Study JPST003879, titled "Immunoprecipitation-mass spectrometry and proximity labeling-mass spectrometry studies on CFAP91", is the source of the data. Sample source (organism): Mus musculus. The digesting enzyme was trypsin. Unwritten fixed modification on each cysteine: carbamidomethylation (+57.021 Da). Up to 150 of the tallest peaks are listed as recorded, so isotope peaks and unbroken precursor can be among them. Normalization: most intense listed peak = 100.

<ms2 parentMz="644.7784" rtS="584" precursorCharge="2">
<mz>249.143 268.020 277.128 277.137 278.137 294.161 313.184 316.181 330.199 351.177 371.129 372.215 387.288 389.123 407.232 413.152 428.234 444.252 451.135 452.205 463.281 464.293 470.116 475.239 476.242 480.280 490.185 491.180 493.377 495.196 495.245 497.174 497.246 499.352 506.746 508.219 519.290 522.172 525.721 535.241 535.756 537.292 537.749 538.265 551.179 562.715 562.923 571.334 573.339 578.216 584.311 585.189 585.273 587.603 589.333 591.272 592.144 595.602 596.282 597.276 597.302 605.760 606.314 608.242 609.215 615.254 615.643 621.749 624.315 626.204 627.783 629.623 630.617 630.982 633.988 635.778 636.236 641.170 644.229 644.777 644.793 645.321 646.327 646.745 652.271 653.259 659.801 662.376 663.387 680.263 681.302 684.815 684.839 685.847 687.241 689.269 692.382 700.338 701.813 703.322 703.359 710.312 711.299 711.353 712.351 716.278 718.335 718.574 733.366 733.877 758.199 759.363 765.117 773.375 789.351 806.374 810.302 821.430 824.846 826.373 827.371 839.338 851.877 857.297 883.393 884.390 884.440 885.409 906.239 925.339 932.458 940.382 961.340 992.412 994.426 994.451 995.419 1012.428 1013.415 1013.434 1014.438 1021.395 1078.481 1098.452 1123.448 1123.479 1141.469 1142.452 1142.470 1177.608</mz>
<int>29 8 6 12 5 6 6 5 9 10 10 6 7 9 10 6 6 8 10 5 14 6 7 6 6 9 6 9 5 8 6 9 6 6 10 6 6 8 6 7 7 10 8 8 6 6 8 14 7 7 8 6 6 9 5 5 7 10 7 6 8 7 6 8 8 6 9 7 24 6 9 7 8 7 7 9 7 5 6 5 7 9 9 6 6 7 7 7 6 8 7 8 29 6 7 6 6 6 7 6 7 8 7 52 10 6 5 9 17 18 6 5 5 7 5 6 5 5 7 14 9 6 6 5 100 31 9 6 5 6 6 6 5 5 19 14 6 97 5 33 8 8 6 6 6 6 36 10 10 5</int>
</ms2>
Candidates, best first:
* FEEGDSSGFWK, 0.99
Modified residues: none | Formula: C59H77N13O20 | Precursor mass error: +1.1 ppm | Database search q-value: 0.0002 | Source protein: ATP-dependent RNA helicase DDX4 (Ddx4, Q61496) | Location: 76-86 | Precursor neutral mass: 1287.542 Da | Residues whose order the peaks leave open: G8-W10
Fragment annotation: 537.292 y4, 578.216 b5, 606.314 y5-18, 624.315 y5, 635.778 p-18^2, 644.777 p^2, 711.353 y6, 712.351 y6+i, 826.373 y7, 827.371 y7+i, 883.393 y8, 884.390 y8+i, 994.426 y9-18, 1012.428 y9, 1013.434 y9+i, 1014.438 y9+2i, 1123.479 y10-18, 1141.469 y10, 1142.452 b10, 1142.470 y10+i